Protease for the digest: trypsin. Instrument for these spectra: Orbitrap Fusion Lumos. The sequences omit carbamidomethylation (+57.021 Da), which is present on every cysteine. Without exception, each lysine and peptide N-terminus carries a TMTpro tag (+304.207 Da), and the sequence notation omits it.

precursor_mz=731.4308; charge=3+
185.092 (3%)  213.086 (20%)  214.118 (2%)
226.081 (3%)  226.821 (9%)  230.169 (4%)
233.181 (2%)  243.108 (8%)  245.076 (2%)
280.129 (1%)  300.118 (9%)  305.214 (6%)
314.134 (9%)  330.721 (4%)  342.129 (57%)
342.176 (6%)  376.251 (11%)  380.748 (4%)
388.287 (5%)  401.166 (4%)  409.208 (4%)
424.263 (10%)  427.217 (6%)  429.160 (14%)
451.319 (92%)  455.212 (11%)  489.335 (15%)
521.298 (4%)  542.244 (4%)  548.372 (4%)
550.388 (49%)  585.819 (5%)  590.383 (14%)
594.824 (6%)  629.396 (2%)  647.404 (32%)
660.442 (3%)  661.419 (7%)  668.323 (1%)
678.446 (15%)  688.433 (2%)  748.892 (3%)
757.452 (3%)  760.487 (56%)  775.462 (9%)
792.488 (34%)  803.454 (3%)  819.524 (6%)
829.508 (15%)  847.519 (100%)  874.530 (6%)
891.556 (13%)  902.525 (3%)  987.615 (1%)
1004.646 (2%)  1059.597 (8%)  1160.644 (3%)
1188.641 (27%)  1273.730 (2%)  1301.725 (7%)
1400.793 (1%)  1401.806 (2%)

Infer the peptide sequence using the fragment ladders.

For the precursor at m/z 731.4308 in charge state 3+, the neutral mass is 2191.271 Da.

With water plus a proton (19.018) as the starting point, the y ladder from the C-terminus reads:
y1 451.319: +432.301 = K(+304.21)
y2 550.388: +99.069 = V
y3 678.446: +128.058 = Q
y4 792.488: +114.042 = N
y5 891.556: +99.068 = V
y6 1004.646: +113.090 = L/I
The whole peptide (MH+) lies 1187.63 above the last y ion, matching a gap, left open

b series, N-terminal end first, starting from the mass of a proton (1.007):
b1 376.251: +375.244 = A with the terminal +304.21
b2 489.335: +113.084 = L/I
b3 590.383: +101.048 = T
b4 647.404: +57.021 = G
b5 760.487: +113.083 = L/I
b6 847.519: +87.032 = S
b8 1059.597: +212.078 = a mass that would fit D + P
b9 1188.641: +129.044 = E
b10 1301.725: +113.084 = L/I
b11 1400.793: +99.068 = V

Result: ALTGLS<212.078>ELVNQVK, incomplete where a mass is shown. Leu and Ile weigh the same, so both are written L.

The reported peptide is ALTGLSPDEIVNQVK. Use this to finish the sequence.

Gap 212.078 -> PD (212.080)
Peptide mass: 2191.271 Da (calculated).

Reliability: confident
Fragment assignments: {"y1": 451.319, "y2": 550.388, "y3": 678.446, "y4": 792.488, "y5": 891.556, "y6": 1004.646, "b1": 376.251, "b2": 489.335, "b3": 590.383, "b4": 647.404, "b5": 760.487, "b6": 847.519, "b8": 1059.597, "b9": 1188.641, "b10": 1301.725, "b11": 1400.793, "y3-NH3": 661.419, "y4-NH3": 775.462, "y5-NH3": 874.530, "y6-NH3": 987.615, "b4-H2O": 629.396, "b6-H2O": 829.508, "a6": 819.524, "a9": 1160.644, "a10": 1273.730, "int(SP)": 185.092, "int(PD)": 213.086, "int(VN)": 214.118, "int(NQ)": 243.108, "int(DE)": 245.076, "int(SPD)": 300.118, "int(PDE)": 342.129, "int(VNQ)": 342.176, "int(SPDE)": 429.160, "int(PDEI)": 455.212, "int(PDEIVN)": 668.323, "cleaved tag": 305.214}